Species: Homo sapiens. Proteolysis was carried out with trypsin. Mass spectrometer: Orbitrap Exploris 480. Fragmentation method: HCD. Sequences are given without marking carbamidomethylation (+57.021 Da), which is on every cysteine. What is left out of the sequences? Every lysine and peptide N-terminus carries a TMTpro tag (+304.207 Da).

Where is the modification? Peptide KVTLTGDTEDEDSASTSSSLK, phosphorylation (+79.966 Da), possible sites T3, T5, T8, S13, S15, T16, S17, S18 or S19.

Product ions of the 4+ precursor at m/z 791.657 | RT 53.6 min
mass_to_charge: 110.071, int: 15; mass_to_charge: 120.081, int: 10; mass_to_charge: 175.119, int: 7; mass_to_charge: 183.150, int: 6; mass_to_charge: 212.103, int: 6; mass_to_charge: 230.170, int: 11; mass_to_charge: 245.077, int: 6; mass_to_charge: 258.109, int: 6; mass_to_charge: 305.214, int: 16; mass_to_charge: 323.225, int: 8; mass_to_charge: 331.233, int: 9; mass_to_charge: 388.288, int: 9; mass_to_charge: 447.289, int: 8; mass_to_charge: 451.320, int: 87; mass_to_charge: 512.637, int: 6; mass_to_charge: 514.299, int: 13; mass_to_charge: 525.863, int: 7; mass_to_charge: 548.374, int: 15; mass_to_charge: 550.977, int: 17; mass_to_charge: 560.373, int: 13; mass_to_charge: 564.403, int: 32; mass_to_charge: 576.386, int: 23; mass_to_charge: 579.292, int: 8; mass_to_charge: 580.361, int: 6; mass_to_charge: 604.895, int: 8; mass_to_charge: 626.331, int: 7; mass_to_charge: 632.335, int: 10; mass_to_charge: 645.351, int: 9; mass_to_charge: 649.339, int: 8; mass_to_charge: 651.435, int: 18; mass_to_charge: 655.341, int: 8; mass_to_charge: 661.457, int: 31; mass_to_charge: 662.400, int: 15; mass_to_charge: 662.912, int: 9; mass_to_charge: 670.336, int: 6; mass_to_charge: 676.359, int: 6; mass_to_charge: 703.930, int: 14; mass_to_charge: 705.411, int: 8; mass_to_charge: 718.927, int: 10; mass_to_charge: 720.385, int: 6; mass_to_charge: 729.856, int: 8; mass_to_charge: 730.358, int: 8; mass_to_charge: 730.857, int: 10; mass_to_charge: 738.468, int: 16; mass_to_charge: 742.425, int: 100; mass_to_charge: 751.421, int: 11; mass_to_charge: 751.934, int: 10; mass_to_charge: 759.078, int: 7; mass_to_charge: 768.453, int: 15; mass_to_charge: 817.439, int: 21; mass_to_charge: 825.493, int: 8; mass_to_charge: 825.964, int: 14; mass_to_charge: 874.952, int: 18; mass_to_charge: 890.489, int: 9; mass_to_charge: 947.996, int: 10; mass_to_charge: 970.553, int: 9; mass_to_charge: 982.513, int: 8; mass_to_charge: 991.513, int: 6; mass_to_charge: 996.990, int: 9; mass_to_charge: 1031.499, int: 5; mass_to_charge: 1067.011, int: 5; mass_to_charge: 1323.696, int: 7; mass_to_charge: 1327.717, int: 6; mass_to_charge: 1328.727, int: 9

For b5++ at 576.386 and b6++ at 604.895, T8 gives a match and placement on T5 gives none. The ions b4++ at 525.863, b5++ at 576.386 and b6++ at 604.895 fit T8 and not T3. The fragment evidence, b9++ at 817.439, b10++ at 874.952 and b12++ at 996.990, agrees with T8 but not with S13. So it is T8: KVTLTGDT(ph)EDEDSASTSSSLK.

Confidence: 0.98
Annotated peaks: y1+ at 451.320, y2+ at 564.403, y3+ at 651.435, y4+ at 738.468, y5+ at 825.493, b4++ at 525.863, b5++ at 576.386, b6++ at 604.895, b9++ at 817.439, b10++ at 874.952, b12++ at 996.990, b8-H3PO4++ at 703.930, b9-H3PO4++ at 768.453, b10-H3PO4++ at 825.964, b11-H3PO4++ at 890.489, b12-H3PO4++ at 947.996, b13-H3PO4++ at 991.513, b13-H2O++ at 1031.499, b14-H2O++ at 1067.011, ED internal at 245.077, tag ion at 305.214